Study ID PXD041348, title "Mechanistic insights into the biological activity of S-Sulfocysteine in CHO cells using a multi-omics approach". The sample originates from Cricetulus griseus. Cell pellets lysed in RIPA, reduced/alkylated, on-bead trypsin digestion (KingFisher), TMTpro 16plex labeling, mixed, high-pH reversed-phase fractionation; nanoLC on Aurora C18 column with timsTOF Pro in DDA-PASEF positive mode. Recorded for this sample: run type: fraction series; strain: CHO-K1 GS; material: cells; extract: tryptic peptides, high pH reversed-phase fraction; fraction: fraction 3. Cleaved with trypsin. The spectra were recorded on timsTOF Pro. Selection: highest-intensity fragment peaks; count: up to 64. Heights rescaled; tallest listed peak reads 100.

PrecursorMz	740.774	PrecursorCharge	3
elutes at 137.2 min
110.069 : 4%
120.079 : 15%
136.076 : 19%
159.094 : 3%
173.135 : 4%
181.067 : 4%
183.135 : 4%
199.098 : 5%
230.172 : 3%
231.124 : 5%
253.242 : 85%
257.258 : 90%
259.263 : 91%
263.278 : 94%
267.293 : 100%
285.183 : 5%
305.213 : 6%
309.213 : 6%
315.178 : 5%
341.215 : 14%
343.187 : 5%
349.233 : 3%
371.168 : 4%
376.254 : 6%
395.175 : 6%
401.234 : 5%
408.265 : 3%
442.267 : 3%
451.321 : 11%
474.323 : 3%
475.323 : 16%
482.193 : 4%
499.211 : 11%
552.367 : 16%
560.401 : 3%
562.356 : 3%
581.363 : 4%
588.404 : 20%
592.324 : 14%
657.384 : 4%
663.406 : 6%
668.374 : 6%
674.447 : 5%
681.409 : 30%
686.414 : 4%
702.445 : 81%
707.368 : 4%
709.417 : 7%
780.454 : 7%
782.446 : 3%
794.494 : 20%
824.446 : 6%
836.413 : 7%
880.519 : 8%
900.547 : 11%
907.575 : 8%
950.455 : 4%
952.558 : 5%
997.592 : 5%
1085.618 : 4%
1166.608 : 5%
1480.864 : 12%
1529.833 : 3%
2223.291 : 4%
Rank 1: (tmtpro)-AVLNPTNADILIETK(tmtpro)
How sure: 0.99
Modified residues: a TMTpro tag on the N-terminus and a TMTpro tag on K15
Calculated monoisotopic mass: 2219.3022 Da
Matched intensity: 28%
Bond coverage: 11 of 14
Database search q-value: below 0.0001
Observed mass: 2219.300 Da
Stretches of unproven order: P5-T6, N7-A8, D9-I10
Interpreted peaks: 702.445 [b4]; 681.409 [y3]; 588.404 [b3]; 794.494 [y4]; 552.367 [y2]; 475.323 [b2]; 341.215 [y3²⁺]; 499.211 [int(PTNAD)]; 451.321 [y1]; 900.547 [b6]; 907.575 [y5]; 305.213 [whole tag]; 663.406 [y3-H2O]; 376.254 [b1]; 674.447 [a4]; 1085.618 [b8]; 560.401 [a3]